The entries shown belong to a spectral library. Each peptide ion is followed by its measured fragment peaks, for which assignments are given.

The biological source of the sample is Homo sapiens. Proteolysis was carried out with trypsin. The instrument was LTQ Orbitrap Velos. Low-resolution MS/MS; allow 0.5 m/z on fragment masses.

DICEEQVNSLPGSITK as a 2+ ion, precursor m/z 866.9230
1587.55;3
1586.64;2 [b15]
1486.35;1 [b14 iso1]
1485.48;4 [b14]
1468.46;2
1467.52;2 [b14-H2O]
1373.40;2 [b13 iso1]
1372.41;3 [b13]
1144.44;2 [y11 iso1]
1143.45;4 [y11]
1133.27;4
1132.29;27 [b10 iso1]
1131.32;49 [b10]
1130.81;3
1115.25;6 [b10-NH3 iso1]
1114.27;20 [b10-NH3]
1113.31;18 [b10-H2O]
1097.20;2
1096.26;2
1080.36;4
1079.40;8
1019.27;2 [b9 iso1]
1018.23;6 [b9]
1016.36;2 [y10 iso1]
1015.45;6 [y10]
1001.13;3
1000.23;3
999.28;3
932.21;3 [b8 iso1]
931.21;5 [b8]
917.37;8 [y9 iso1]
916.37;16 [y9]
900.29;3
899.32;3 [y9-NH3]
857.98;10 [precursor-H2O²⁺]
851.26;3
849.94;3
849.29;4
818.14;7 [b7 iso1]
817.19;16 [b7]
803.28;3 [y8 iso1]
802.37;7 [y8]
799.13;2 [b7-H2O]
761.94;2
760.90;6
753.21;3
752.68;6
751.75;3
744.17;2
743.49;2
742.72;2
718.14;4 [b6]
716.26;3 [y7 iso1]
715.30;10 [y7]
704.88;2
704.15;2
700.19;1 [b6-H2O]
604.03;2
603.22;26 [y6 iso1]
602.27;100 [y6]
590.16;4 [b5]
584.41;3
540.33;3
361.12;2 [y3]
Assignment confidence: near certain

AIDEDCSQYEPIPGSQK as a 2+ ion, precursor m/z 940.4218
1695.47;1
1605.41;1 [b15]
1518.45;1 [b14]
1451.37;1
1365.23;11 [b12 iso1]
1364.30;100 [b12]
1347.22;3 [b12-H2O iso1]
1346.28;6 [b12-H2O]
1336.33;4
1251.37;2
1233.35;3
1180.24;1
1155.02;4 [b10 iso1]
1154.16;25 [b10]
1146.32;2
1136.10;2 [b10-H2O]
1026.08;2 [b9 iso1]
1025.14;14 [b9]
1019.30;2 [y9 iso1]
1018.29;11 [y9]
1007.19;2 [b9-H2O]
930.17;1
923.13;2
922.32;5
921.37;2
909.54;1
905.38;1
862.19;6 [b8]
857.10;1
856.21;2 [y8 iso1]
855.23;15 [y8]
848.20;4 [y15²⁺]
844.08;2 [b8-H2O]
837.16;2
795.20;1
734.03;1 [b7]
727.16;3 [y7 iso1]
726.23;32 [y7]
708.15;1
516.91;4
516.14;75 [y5]
499.07;1
498.10;7 [y5-H2O]
388.01;2
370.01;2
Assignment confidence: near certain